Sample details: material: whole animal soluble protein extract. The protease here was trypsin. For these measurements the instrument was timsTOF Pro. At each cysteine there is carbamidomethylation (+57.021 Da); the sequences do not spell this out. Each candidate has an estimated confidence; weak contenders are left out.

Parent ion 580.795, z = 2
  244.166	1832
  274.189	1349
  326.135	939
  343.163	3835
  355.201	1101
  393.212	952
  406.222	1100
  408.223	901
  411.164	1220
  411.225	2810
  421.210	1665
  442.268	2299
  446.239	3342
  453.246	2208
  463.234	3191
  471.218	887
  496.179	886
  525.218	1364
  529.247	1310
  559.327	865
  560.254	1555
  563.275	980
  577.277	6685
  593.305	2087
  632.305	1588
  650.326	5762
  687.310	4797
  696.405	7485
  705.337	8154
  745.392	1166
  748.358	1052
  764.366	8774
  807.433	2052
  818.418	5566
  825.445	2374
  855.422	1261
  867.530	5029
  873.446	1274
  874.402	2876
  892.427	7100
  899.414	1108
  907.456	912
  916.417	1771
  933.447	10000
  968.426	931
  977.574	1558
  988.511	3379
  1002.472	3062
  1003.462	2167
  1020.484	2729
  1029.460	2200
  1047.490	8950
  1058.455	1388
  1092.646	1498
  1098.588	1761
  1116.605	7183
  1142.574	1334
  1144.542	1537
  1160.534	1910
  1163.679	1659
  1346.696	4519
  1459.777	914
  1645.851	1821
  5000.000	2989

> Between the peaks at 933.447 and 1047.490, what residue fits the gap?
The match is asparagine (N): gap 114.043, residue mass 114.043.

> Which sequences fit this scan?
INDLQNGQMK, 99%

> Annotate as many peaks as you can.
y4 = 463.234, y5 = 577.277, y6 = 705.337, y7 = 818.418, y8 = 933.447, y9 = 1047.490, b3 = 343.163, y5-NH3 = 560.254, y8-NH3 = 916.417, b3-NH3 = 326.135, internal NDLQ = 471.218